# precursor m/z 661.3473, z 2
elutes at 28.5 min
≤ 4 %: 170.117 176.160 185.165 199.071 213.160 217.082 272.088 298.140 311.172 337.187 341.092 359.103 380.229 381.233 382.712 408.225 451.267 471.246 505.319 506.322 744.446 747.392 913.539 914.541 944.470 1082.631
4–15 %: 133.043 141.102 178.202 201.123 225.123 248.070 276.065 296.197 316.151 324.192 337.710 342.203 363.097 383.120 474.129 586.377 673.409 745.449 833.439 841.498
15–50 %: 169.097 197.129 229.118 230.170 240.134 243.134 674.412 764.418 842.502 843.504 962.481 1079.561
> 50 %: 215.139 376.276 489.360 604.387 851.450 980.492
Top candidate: EIVESC[Carbamidomethyl]DLK[TMT6plex] (confidence 99%)
Modified residues: carbamidomethylation on C6 and a TMT 6/10/11-plex tag on K9
Formula: C53[13C]4H97N12[15N]O20S
Monoisotopic mass: 1320.6798 Da
Error: +0.2 ppm
Cleavages seen: 7 of 8
From protein: Protein transport protein Sec31A (Sec31a, Q3UPL0)
Protein positions: 638-646
Protein's organism: Mus musculus
Measured neutral mass: 1320.680 Da
Order not fixed by the main ion series: E1-I2
Fragment annotation: 133.043 is immonium C(cam), 185.165 is IV-CO internal, 199.071 is ES-H2O internal, 201.123 is VE-CO internal, 213.160 is IV internal, 215.139 is a2, 217.082 is ES internal, 225.123 is b2-H2O, 229.118 is VE internal, 230.170 is intact tag, 243.134 is b2, 248.070 is SC[Carbamidomethyl] internal, 276.065 is C[Carbamidomethyl]D internal, 298.140 is VES-H2O internal, 316.151 is VES internal, 324.192 is b3-H2O, 342.203 is b3, 363.097 is SC[Carbamidomethyl]D internal, 376.276 is y1, 382.712 is y4++, 471.246 is b4, 489.360 is y2, 586.377 is y3-H2O, 604.387 is y3, 747.392 is y4-NH3, 764.418 is y4, 833.439 is y5-H2O, 851.450 is y5, 962.481 is y6-H2O, 980.492 is y6, 1079.561 is y7

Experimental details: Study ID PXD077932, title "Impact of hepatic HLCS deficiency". Organism: Mus musculus. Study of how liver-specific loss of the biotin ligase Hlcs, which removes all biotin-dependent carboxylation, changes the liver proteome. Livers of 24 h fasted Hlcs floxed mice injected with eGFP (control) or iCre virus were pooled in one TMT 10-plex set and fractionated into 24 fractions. Sample details: run type: fraction series; material: liver; genotype: Hlcs floxed; time: 24 h fasted; tmt mix: eGFP-injected control and iCre-injected Hlcs liver knockout; fraction: 2. The peptides come from proteins digested with trypsin. Instrument: Orbitrap Fusion Lumos (fragmentation by HCD).